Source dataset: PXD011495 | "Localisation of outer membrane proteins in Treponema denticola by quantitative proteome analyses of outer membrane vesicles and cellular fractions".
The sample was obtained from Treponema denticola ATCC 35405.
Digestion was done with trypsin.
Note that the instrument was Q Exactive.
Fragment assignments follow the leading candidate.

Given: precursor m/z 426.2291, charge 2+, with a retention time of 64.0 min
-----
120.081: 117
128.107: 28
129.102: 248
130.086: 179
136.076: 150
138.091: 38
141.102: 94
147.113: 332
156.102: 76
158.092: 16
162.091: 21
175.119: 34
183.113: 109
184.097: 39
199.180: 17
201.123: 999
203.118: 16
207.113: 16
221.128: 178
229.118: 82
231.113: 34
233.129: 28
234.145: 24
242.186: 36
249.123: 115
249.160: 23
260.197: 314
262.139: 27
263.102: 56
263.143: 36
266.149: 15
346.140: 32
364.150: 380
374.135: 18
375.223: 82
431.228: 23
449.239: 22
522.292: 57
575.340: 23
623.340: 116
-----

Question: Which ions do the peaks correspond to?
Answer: {"147.11": "y1+", "260.20": "y2+", "375.22": "y3+", "522.29": "y4+", "623.34": "y5+", "229.12": "b2+", "129.10": "y1-H2O+", "130.09": "y1-NH3+", "242.19": "y2-H2O+", "201.12": "a2+", "221.13": "internal-TF-CO", "231.11": "internal-TF-H2O", "249.12": "internal-TF", "263.10": "internal-FD", "346.14": "internal-TFD-H2O", "364.15": "internal-TFD", "120.08": "F immonium"}

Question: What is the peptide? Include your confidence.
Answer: DLTFDIK
Match confidence: confident
Also possible: none

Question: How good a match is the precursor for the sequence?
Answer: m/z (calc) = 426.2291; error = 0.0 ppm.